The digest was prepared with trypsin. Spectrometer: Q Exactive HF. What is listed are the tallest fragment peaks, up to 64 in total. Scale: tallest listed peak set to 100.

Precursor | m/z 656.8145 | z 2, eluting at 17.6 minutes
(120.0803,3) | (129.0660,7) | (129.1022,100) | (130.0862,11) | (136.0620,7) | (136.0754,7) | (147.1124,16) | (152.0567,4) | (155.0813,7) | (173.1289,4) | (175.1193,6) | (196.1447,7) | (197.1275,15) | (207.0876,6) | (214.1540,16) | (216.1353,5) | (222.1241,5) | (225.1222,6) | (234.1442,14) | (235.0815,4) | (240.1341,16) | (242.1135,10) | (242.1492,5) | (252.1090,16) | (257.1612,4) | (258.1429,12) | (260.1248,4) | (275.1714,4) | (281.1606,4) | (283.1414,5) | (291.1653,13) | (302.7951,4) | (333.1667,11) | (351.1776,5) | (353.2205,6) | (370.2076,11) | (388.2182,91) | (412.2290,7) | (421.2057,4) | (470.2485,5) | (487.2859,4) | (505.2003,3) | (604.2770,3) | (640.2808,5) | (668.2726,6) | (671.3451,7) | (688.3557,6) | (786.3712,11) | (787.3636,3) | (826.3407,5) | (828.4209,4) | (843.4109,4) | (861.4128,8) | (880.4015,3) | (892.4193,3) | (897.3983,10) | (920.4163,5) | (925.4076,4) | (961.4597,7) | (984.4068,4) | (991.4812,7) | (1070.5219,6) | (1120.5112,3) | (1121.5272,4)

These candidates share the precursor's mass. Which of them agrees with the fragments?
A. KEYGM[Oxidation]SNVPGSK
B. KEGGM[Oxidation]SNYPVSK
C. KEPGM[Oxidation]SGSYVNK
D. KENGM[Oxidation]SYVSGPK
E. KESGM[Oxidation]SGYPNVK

Choice A (KEYGM[Oxidation]SNVPGSK). The matched b and y ions number 11 for A, 3 for B, 2 for C, 6 for D and 2 for E.

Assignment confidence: 99%
What each peak is:
- 129.10: y1-H2O
- 130.09: y1-NH3
- 136.08: imm Y
- 147.11: y1
- 216.14: y2-H2O
- 234.14: y2
- 240.13: b2-H2O
- 242.11: internal PGS
- 258.14: b2
- 291.17: y3
- 370.21: y4-H2O
- 388.22: y4
- 421.21: b3
- 487.29: y5
- 688.36: y7
- 826.34: b7
- 828.42: y9-CH4SO
- 861.41: b8-CH4SO
- 892.42: y9
- 925.41: b8
- 991.48: y10-CH4SO